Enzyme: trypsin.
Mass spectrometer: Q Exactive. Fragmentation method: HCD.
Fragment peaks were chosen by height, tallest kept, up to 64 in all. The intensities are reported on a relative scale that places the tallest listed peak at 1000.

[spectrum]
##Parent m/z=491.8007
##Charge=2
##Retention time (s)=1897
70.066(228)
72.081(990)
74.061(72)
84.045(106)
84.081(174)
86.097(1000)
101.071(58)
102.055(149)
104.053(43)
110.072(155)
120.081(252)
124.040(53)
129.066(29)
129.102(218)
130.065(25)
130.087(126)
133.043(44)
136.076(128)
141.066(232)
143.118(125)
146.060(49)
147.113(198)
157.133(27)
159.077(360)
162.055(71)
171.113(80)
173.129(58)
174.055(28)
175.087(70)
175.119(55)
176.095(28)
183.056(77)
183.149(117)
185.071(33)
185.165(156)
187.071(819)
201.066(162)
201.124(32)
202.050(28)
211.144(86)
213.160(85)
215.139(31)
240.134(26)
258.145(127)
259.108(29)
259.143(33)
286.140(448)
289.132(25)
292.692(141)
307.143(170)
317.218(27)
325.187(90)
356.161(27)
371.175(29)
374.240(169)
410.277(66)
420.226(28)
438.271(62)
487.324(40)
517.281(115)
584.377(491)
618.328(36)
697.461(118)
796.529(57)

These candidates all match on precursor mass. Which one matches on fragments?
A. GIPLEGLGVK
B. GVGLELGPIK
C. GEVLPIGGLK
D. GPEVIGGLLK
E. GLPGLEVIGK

Select C (GEVLPIGGLK). Matching b and y ions: 2 for A, 1 for B, 10 for C, 2 for D and 5 for E.

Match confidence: 0.99
Identified fragments: 86.097 (imm(L/I)), 72.081 (imm(V)), 187.071 (b(2)), 584.377 (y(6)), 286.140 (b(3)), 159.077 (a(2)), 70.066 (imm(P)), 129.102 (y(1)-H2O), 147.113 (y(1)), 84.081 (imm(K-NH3)), 374.240 (y(4)), 185.165 (int(VL-CO)), 102.055 (imm(E)), 292.692 (y(6)++), 258.145 (a(3)), 130.087 (y(1)-NH3), 143.118 (int(IG-CO)), 697.461 (y(7)), 183.149 (int(LP-CO)), 84.045 (imm(E-H2O)), 325.187 (int(PIGG)), 211.144 (int(LP)), 213.160 (int(VL)), 171.113 (int(IG)), 438.271 (int(PIGGL)), 796.529 (y(8)), 487.324 (y(5)), 317.218 (y(3))